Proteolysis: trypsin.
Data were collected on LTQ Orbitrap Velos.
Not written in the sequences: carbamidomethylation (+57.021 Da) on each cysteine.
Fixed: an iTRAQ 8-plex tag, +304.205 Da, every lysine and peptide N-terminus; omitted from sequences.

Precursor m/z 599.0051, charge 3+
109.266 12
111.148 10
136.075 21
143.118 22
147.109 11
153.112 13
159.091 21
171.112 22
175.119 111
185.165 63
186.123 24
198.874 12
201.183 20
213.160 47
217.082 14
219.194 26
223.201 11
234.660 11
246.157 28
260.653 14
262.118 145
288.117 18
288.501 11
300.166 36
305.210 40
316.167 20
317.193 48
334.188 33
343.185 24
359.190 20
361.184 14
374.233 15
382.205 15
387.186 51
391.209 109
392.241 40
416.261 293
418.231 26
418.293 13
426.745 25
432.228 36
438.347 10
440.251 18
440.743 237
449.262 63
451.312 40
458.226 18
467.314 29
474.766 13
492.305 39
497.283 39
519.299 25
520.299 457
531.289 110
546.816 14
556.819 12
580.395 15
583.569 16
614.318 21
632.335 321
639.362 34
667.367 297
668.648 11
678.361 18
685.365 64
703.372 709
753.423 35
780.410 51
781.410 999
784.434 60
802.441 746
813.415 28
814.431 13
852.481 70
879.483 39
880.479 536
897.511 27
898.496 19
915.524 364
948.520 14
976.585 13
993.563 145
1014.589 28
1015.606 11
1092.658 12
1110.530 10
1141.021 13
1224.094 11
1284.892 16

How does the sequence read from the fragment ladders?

A neutral mass of 1793.993 Da follows from the precursor at m/z 599.0051 with charge 3+.

From the C-terminus, the y series, with water plus one proton (19.018) as its origin:
y1 175.119: +156.101 = R
y2 246.157: +71.038 = A
y3 317.193: +71.036 = A
y4 416.261: +99.068 = V
y5 531.289: +115.028 = D
y6 632.335: +101.046 = T
y7 703.372: +71.037 = A
y8 802.441: +99.069 = V
y9 915.524: +113.083 = L/I
y10 1014.589: +99.065 = V
Mass difference, last y ion to MH+: 780.41 = residues not identified by this step

b series, reading in from the N-terminus, initial value a proton (1.007):
b1 392.241: +391.234 = S with the terminal +304.21
b2 449.262: +57.021 = G
b3 520.299: +71.037 = A
b4 667.367: +147.068 = F
b5 781.410: +114.043 = N
b6 880.479: +99.069 = V
b7 993.563: +113.084 = L/I

Assigned peptide SGAFNVLVATDVAAR, theoretical mass 1793.994 Da. The mass differences alone cannot distinguish L from I.

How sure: very high, 99%
Fragment assignments: y_1 (175.119) | y_2 (246.157) | y_3 (317.193) | y_4 (416.261) | y_5 (531.289) | y_6 (632.335) | y_7 (703.372) | y_8 (802.441) | y_9 (915.524) | y_10 (1014.589) | b_1 (392.241) | b_2 (449.262) | b_3 (520.299) | b_4 (667.367) | b_5 (781.410) | b_6 (880.479) | b_7 (993.563) | y_3-NH3 (300.166) | y_6-H2O (614.318) | y_7-H2O (685.365) | y_7-H2O++ (343.185) | y_8-H2O (784.434) | y_9-H2O (897.511) | y_9-NH3 (898.496) | a_3 (492.305) | a_5 (753.423) | a_6 (852.481) | int(VA-CO) (143.118) | int(VA) (171.112) | int(VL-CO) (185.165) | int(VL) (213.160) | int(TD) (217.082) | int(FN) (262.118) | int(ATD) (288.117) | int(FNV) (361.184) | int(VATD) (387.186) | whole tag (305.210)